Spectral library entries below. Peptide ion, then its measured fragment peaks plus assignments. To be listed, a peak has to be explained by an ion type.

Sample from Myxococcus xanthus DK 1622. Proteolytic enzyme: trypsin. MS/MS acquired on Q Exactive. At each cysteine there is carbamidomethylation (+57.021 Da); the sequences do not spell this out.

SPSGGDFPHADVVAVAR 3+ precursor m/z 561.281
120.0812 : 88 [imm(F)]
143.1179 : 32 [VA-CO internal]
157.0974 : 100 [a2]
171.1127 : 17 [VA internal]
175.1192 : 60 [y1]
185.0924 : 68 [b2]
235.1187 : 19 [PH internal]
246.1564 : 13 [y2]
317.1090 : 13 [SGGD internal]
345.2248 : 11 [y3]
416.2586 : 18 [y4]
469.2650 : 36 [y9++]
515.3277 : 22 [y5]
517.7906 : 62 [y10++]
532.2737 : 16 [y16+++]
591.3234 : 18 [y11++]
614.4020 : 25 [y6]
705.8577 : 23 [y14++]
729.4246 : 39 [y7]
740.3720 : 15 [y15-H2O++]
749.3761 : 65 [y15++]
800.4606 : 62 [y8]
937.5212 : 20 [y9]
1034.5731 : 50 [y10]
Confidence: 99%

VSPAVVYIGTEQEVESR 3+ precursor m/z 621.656
136.0757 : 82 [imm(Y)]
141.0656 : 8 [GT-H2O internal]
159.0770 : 13 [GT internal]
159.1125 : 37 [a2]
169.0970 : 74 [b2-H2O]
171.1124 : 14 [AV internal]
175.1191 : 39 [y1]
187.1078 : 36 [b2]
240.0981 : 16 [EQ-H2O internal]
249.1594 : 47 [YI-CO internal]
256.1288 : 21 [SPA internal]
258.1082 : 14 [EQ internal]
262.1511 : 88 [y2]
268.1653 : 83 [PAV internal]
277.1540 : 14 [YI internal]
327.2018 : 8 [a4]
355.1968 : 36 [b4]
365.1801 : 22 [y6-H2O++]
367.2331 : 49 [PAVV internal]
391.1934 : 57 [y3]
426.2697 : 8 [a5]
454.2661 : 46 [b5]
490.2625 : 69 [y4]
508.7359 : 8 [y9-H2O++]
530.2985 : 52 [PAVVY internal]
553.3335 : 25 [b6]
619.3048 : 72 [y5]
716.3991 : 17 [b7]
729.3523 : 9 [y6-H2O]
730.3356 : 23 [y6-NH3]
747.3635 : 84 [y6]
876.4037 : 29 [y7]
977.4567 : 24 [y8]
1034.4760 : 100 [y9]
1147.5546 : 16 [y10]
1292.6146 : 8 [y11-H2O]
Confidence: 99%

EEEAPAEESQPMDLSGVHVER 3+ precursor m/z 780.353
169.0975 : 21 [AP internal]
173.0920 : 7 [EA-CO internal]
175.1196 : 19 [y1]
201.0873 : 24 [EA internal]
231.0970 : 20 [a2]
241.0819 : 58 [b2-H2O]
259.0927 : 27 [b2]
298.1383 : 29 [EAP internal]
304.1625 : 6 [y2]
344.1263 : 20 [PMD internal]
370.1239 : 32 [b3-H2O]
388.1366 : 16 [b3]
427.1829 : 24 [EEAP internal]
459.1727 : 5 [b4]
540.2848 : 19 [y4]
620.3091 : 29 [y11++]
642.2720 : 15 [PAEESQ internal]
696.3783 : 15 [y6]
783.4055 : 28 [y7]
896.4890 : 17 [y8]
940.9427 : 22 [y17++]
1011.5211 : 22 [y9]
1142.5770 : 7 [y10]
1239.6173 : 100 [y11]
1454.6990 : 9 [y13]
Confidence: 99%

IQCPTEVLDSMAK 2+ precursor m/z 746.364
104.0534 : 7 [imm(M)]
129.1024 : 29 [y1-H2O]
130.0863 : 4 [y1-NH3]
133.0429 : 20 [imm(C(cam))]
147.1129 : 14 [y1]
200.1387 : 4 [y2-H2O]
201.1228 : 5 [y2-NH3]
218.1492 : 5 [y2]
225.1231 : 22 [b2-NH3]
231.0971 : 5 [TE internal]
242.1499 : 100 [b2]
258.0896 : 5 [CP internal]
289.0962 : 15 [QC internal]
402.1804 : 28 [b3]
427.2173 : 5 [PTEV internal]
436.2227 : 18 [y4]
488.1790 : 4 [CPTE internal]
545.7733 : 13 [y10++]
551.2497 : 13 [y5]
616.7817 : 13 [y11-H2O++]
625.7863 : 13 [y11++]
664.3303 : 16 [y6]
680.8119 : 5 [y12-H2O++]
763.4022 : 15 [y7]
892.4366 : 5 [y8]
993.4840 : 6 [y9]
1090.5477 : 74 [y10]
1250.5715 : 42 [y11]
Confidence: 99%